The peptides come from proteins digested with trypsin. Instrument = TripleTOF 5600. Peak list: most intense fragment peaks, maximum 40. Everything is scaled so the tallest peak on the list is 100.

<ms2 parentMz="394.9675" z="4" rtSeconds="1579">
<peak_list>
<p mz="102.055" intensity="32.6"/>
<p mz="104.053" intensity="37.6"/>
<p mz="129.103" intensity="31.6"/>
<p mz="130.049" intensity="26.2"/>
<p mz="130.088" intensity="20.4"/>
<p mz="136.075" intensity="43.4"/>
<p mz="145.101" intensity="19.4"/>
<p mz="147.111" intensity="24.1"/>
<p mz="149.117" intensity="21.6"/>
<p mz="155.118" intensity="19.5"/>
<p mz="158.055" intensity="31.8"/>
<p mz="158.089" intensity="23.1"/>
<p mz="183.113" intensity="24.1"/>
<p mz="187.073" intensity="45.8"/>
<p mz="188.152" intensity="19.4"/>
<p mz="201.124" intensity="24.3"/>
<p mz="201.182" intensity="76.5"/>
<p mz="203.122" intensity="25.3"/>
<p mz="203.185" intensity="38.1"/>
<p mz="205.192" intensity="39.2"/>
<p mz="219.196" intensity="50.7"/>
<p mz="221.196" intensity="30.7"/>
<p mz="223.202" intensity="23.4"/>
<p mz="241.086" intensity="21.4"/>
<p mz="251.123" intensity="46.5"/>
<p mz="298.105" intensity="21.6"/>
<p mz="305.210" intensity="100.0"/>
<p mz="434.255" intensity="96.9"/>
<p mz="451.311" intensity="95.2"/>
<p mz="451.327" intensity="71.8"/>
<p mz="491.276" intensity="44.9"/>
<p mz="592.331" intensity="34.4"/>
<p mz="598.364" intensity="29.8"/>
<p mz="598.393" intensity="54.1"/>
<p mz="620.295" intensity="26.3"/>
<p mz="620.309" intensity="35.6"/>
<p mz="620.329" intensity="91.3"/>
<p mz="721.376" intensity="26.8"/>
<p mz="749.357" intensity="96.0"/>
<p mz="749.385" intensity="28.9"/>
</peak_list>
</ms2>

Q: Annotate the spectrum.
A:
451.311 → y(1) +K(+304.21)
598.393 → y(2) +F
434.255 → b(1) +(+304.21)-E
491.276 → b(2) +G
620.329 → b(3) +E
749.357 → b(4) +E
592.331 → a(3)
102.055 → imm. E
104.053 → imm. M
305.210 → whole tag

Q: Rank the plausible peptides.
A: (+304.21)-EGEEVMFK(+304.21)
Probability: 99%

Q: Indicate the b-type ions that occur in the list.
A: b1, b2, b3 and b4.

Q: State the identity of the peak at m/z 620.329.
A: Ion: b(3). m/z: 620.329. Corresponds to the first 3 residues (EGE), charge 1+.

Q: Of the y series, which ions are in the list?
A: y1 and y2.